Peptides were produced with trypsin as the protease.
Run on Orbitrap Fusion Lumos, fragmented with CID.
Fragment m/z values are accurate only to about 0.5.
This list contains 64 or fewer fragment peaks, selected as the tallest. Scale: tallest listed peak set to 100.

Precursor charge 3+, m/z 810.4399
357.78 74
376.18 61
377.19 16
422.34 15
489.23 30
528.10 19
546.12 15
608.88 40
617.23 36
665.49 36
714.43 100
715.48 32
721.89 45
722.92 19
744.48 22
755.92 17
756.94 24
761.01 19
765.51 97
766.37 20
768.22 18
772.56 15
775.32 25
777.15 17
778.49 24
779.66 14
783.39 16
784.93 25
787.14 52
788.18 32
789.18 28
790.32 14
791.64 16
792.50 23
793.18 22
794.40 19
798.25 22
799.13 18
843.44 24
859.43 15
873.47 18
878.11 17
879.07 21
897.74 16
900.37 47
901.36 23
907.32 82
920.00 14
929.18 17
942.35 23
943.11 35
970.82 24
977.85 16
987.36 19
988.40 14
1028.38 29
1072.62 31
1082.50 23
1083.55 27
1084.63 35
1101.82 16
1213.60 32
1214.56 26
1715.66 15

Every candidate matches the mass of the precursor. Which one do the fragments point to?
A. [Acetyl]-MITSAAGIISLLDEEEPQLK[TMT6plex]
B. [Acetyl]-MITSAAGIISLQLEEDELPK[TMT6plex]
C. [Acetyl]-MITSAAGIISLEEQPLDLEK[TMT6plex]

[Acetyl]-MITSAAGIISLLDEEEPQLK[TMT6plex], option A. How many b and y ions match? 22 for A, 15 for B and 14 for C.

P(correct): 99%
Ion assignments:
- y1, 376.18
- y2, 489.23
- y4, 714.43
- y4²⁺, 357.78
- y5, 843.44
- y5²⁺, 422.34
- y8²⁺, 608.88
- y10²⁺, 721.89
- y11²⁺, 765.51
- y15²⁺, 942.35
- y16²⁺, 977.85
- b5, 546.12
- b9, 900.37
- b10, 987.36
- b12, 1213.60
- b16, 1715.66
- b18²⁺, 970.82
- y7-H2O, 1083.55
- b5-H2O, 528.10
- b11-H2O, 1082.50
- b15-H2O²⁺, 784.93
- b6 or y3, 617.23
- b17²⁺ or y14²⁺, 907.32
- y1 13C, 377.19
- y4 13C, 715.48
- b9 13C, 901.36
- b10 13C, 988.40
- b12 13C, 1214.56